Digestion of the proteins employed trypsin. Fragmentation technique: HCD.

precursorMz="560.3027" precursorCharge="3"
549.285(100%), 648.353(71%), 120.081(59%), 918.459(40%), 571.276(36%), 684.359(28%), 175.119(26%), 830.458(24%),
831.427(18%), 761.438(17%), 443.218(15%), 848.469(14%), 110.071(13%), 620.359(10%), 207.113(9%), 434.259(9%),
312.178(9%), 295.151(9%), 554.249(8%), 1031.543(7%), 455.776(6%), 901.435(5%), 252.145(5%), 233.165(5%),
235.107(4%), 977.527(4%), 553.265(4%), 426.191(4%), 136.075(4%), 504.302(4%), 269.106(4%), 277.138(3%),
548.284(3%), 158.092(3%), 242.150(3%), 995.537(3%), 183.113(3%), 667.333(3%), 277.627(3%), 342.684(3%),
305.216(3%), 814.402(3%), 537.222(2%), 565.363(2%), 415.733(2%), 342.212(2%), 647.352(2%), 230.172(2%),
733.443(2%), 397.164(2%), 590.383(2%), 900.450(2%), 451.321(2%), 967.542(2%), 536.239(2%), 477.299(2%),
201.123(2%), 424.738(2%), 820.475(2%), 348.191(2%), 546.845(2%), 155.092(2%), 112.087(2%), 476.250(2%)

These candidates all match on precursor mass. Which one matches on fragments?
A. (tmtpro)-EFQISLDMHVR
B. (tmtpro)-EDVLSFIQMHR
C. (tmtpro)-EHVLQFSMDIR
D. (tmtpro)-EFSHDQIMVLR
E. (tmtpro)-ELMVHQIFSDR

B ((tmtpro)-EDVLSFIQMHR). The number of matched b and y ions is 2 for A, 15 for B, 2 for C, 2 for D and 2 for E.

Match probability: 99%
Peak labels:
175.119,y1
312.178,y2
443.218,y3
571.276,y4
684.359,y5
342.684,y5(2+)
831.427,y6
918.459,y7
1031.543,y8
434.259,b1
549.285,b2
648.353,b3
761.438,b4
848.469,b5
995.537,b6
158.092,y1-NH3
295.151,y2-NH3
426.191,y3-NH3
553.265,y4-H2O
554.249,y4-NH3
277.627,y4-NH3(2+)
667.333,y5-NH3
814.402,y6-NH3
900.450,y7-H2O
901.435,y7-NH3
830.458,b5-H2O
977.527,b6-H2O
620.359,a3
733.443,a4
820.475,a5
967.542,a6
183.113,internal LS-H2O
201.123,internal LS
207.113,internal SF-CO
235.107,internal SF
242.150,internal IQ
269.106,internal MH
348.191,internal LSF
397.164,internal QMH
476.250,internal SFIQ
110.071,imm H
112.087,imm R-NH3
120.081,imm F
305.216,intact tag